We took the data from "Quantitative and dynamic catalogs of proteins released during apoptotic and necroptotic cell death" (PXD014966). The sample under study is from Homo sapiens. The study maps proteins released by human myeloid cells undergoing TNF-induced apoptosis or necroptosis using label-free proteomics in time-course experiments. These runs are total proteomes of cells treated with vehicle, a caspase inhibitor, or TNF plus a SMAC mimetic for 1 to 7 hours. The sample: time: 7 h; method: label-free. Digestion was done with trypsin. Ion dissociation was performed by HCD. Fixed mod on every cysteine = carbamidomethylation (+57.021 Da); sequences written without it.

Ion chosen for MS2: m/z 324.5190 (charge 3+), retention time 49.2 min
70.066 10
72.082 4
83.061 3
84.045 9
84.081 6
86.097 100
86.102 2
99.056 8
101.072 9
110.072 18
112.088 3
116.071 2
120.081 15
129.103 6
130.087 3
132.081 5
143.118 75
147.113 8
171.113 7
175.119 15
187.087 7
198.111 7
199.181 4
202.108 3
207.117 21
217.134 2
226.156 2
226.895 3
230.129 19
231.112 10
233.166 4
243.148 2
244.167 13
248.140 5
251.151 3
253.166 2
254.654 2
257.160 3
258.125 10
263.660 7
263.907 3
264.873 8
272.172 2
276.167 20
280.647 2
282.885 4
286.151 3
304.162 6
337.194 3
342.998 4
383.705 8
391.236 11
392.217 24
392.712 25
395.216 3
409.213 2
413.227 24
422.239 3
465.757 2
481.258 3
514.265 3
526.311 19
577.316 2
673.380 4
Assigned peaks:
84.045,imm Q-NH3
86.097,imm L/I
101.072,imm Q
110.072,imm H
112.088,imm R-NH3
120.081,imm F
143.118,a2
171.113,b2
175.119,y1
198.111,y3-H2O++
207.117,y3++
251.151,internal LH
254.654,y4-H2O++
263.660,y4++
276.167,y2
337.194,y5++
392.217,y6-H2O++
392.712,y6-NH3++
395.216,y3-H2O
413.227,y3
526.311,y4
673.380,y5
Proposed peptide: GLQFLHTR 99%
PTMs: none | Bond coverage: 6 of 7 | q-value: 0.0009 | Neutral mass: 970.535 Da | Order not fixed by the main ion series: G1-L2